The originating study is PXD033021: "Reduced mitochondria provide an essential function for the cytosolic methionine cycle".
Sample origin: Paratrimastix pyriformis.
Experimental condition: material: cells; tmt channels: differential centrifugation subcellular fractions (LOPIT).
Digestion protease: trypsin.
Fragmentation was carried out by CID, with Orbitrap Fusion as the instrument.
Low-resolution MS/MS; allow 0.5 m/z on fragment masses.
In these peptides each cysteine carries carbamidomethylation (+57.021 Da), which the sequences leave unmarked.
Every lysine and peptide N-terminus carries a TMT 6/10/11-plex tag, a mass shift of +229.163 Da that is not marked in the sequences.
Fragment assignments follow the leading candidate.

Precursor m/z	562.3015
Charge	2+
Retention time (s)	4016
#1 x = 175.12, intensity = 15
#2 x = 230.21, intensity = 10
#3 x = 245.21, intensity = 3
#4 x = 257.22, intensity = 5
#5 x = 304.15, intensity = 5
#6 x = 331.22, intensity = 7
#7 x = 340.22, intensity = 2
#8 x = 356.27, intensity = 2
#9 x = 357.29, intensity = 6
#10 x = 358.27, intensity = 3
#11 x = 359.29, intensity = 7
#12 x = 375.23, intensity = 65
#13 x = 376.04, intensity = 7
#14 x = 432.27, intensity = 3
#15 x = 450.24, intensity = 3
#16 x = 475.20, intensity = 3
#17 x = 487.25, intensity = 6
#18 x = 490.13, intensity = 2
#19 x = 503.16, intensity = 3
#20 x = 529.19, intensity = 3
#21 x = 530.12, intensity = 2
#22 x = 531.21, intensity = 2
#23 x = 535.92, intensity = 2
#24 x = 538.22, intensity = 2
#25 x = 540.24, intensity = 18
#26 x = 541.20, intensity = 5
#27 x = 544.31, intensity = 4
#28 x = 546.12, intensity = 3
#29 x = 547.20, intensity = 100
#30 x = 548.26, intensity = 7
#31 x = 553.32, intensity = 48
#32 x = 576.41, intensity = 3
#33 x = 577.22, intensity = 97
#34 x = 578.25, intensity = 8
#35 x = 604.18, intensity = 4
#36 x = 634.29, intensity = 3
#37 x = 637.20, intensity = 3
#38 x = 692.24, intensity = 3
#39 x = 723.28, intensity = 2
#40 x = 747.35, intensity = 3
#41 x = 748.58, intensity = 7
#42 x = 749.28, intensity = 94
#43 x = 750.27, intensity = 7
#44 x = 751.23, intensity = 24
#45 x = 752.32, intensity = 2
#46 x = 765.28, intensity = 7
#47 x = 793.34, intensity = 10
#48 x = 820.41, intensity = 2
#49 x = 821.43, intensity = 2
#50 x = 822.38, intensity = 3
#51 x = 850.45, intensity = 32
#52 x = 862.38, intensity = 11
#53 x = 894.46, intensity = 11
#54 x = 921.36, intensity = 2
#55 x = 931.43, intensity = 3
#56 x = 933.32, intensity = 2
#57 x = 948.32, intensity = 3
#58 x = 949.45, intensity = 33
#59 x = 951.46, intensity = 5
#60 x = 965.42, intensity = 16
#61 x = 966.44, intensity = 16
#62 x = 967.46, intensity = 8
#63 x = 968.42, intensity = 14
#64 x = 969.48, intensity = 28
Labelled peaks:
mz,ion
749.28,b4
375.23,y3
553.32,parent-18(2+)
949.45,b6
175.12,y1
862.38,b5
376.04,y3 iso1
331.22,a1
750.27,b4 iso1
765.28,y6
359.29,b1
487.25,b2
357.29,y3-18
931.43,b6-18
634.29,b3
747.35,y6-18
Best match: EQFDLSR, 0.99
Mass error: +1.1 ppm
Matched intensity: 39%
From protein: Signal peptidase complex subunit 3 (PAPYR_10384, A0ABQ8UBW0)
Protein positions: 181-187
Protein's organism: Paratrimastix pyriformis
Neutral mass: 1122.588 Da